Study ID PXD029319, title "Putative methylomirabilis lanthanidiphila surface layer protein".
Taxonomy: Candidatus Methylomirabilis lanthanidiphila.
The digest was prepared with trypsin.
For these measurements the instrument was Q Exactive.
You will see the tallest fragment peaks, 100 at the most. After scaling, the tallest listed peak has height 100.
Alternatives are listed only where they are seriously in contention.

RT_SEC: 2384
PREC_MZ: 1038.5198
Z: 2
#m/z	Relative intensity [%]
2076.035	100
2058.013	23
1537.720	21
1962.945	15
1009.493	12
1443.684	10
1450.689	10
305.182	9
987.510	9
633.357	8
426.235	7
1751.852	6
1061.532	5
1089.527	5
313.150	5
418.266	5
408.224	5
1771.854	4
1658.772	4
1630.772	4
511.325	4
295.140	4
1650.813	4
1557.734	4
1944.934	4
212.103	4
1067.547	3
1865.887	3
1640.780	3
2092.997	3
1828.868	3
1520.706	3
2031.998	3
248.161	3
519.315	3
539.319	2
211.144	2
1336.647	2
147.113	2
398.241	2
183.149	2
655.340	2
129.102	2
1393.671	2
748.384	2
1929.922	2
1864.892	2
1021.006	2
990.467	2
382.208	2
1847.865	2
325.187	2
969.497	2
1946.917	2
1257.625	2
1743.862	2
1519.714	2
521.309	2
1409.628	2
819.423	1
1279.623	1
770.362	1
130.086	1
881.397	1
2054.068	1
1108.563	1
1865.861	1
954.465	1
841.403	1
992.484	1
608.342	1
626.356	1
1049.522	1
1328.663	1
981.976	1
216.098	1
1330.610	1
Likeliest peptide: no reliable match